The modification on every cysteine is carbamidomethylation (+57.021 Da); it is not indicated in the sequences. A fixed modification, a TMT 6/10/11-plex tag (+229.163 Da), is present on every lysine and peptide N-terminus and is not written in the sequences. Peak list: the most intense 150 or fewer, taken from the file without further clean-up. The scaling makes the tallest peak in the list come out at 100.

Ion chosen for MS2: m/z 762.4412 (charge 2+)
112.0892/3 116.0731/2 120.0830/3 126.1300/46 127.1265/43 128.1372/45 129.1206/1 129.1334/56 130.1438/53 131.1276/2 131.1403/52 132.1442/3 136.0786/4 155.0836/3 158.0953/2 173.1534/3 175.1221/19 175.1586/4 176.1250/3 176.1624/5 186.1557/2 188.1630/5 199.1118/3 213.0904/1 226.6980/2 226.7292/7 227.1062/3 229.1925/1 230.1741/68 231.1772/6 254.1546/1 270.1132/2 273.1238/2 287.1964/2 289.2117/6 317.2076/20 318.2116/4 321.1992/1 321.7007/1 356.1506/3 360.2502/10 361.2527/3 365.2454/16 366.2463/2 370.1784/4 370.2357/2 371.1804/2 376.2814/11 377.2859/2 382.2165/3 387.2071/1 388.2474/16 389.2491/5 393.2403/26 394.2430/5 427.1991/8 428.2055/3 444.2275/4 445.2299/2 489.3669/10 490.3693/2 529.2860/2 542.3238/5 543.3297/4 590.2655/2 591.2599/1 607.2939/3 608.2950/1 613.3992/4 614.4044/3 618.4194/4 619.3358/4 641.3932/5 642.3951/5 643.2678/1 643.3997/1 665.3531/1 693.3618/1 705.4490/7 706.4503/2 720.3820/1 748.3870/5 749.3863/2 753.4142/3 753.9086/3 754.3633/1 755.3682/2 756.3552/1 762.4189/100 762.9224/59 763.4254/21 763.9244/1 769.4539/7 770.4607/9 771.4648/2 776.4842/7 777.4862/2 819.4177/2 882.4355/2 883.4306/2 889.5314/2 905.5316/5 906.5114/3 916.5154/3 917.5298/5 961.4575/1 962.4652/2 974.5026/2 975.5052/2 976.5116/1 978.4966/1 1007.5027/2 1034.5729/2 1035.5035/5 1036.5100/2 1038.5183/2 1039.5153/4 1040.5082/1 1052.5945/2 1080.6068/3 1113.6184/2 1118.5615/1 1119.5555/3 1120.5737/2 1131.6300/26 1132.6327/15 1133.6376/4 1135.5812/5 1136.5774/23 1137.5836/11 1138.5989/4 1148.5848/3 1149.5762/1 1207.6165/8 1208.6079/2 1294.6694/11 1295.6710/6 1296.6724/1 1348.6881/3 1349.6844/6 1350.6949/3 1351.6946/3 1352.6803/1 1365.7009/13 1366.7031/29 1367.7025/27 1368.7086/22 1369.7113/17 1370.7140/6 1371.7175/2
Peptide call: YPEEASELK
Confidence: secure, 99%
Mods: only the fixed ones; Elemental formula: C63[13C]8H112N12[15N]2O22; Precursor mass error: +25.8 ppm; Bonds covered: 8 of 8; Precursor neutral mass: 1522.868 Da; Residues whose order the peaks leave open: none
Peak annotations:
y1: 376.28
y2: 489.37
y3: 618.42
y4: 705.45
y5: 776.48
y6: 905.53
y7: 1034.57
y8: 1131.63
b1: 393.24
b3: 619.34
b4: 748.39
b5: 819.42
b7: 1035.50
b8: 1148.58
y8-H2O: 1113.62
a1: 365.25
a4: 720.38
a7: 1007.50
p-NH3²⁺: 753.91
PEE internal: 356.15
PEEASE internal: 643.27
imm(Y): 136.08
cleaved tag: 230.17
reporter: 126.13
reporter: 127.13
reporter: 128.14
reporter: 129.13
reporter: 130.14
reporter: 131.14
reporter M+1: 132.14
cleaved tag M+1: 231.18
a1 M+1: 366.25
y1 M+1: 377.29
b1 M+1: 394.24
y2 M+1: 490.37
y4 M+1: 706.45
b4 M+1: 749.39
y5 M+1: 777.49
b7 M+1: 1036.51
y8 M+1: 1132.63
y8 M+2: 1133.64
b8 M+1: 1149.58

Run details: Sample source (organism): Arabidopsis thaliana. Experimental condition: material: whole seedlings. enzyme=trypsin. Setup: Q Exactive, HCD.